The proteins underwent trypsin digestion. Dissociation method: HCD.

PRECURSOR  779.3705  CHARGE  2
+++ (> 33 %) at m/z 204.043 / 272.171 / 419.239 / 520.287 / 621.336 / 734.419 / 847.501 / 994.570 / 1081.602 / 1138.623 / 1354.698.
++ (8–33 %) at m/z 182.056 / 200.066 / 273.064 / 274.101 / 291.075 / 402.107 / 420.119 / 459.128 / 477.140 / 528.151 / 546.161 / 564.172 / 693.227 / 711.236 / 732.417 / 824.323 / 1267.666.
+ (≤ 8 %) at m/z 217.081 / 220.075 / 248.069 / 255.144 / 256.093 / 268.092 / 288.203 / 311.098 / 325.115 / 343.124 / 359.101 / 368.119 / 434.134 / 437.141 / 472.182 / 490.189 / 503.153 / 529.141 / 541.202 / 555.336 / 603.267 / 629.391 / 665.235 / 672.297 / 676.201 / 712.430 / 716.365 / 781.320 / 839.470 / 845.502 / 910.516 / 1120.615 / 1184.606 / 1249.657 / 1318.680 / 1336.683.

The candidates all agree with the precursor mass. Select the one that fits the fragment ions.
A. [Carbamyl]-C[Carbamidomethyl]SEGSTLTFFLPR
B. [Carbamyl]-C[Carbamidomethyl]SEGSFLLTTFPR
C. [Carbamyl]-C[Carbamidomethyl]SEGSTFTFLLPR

Final answer: B, [Carbamyl]-C[Carbamidomethyl]SEGSFLLTTFPR. Ion matches (b and y): 11 for A, 18 for B and 11 for C.

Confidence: secure
Interpreted peaks: b1+ = 204.043, internal SE = 217.081, y2-NH3+ = 255.144, internal SEG-H2O = 256.093, y2+ = 272.171, b2-H2O+ = 273.064, internal SEG = 274.101, b2+ = 291.075, b3-H2O+ = 402.107, y3+ = 419.239, b3+ = 420.119, b4-H2O+ = 459.128, b4+ = 477.140, y4+ = 520.287, b5-H2O+ = 546.161, b5+ = 564.172, y5+ = 621.336, b6-H2O+ = 693.227, b6+ = 711.236, y6+ = 734.419, b7+ = 824.323, y7+ = 847.501, y8+ = 994.570, y9+ = 1081.602, y10-H2O+ = 1120.615, y10+ = 1138.623, y11-H2O+ = 1249.657, y11+ = 1267.666, y12-H2O+ = 1336.683, y12+ = 1354.698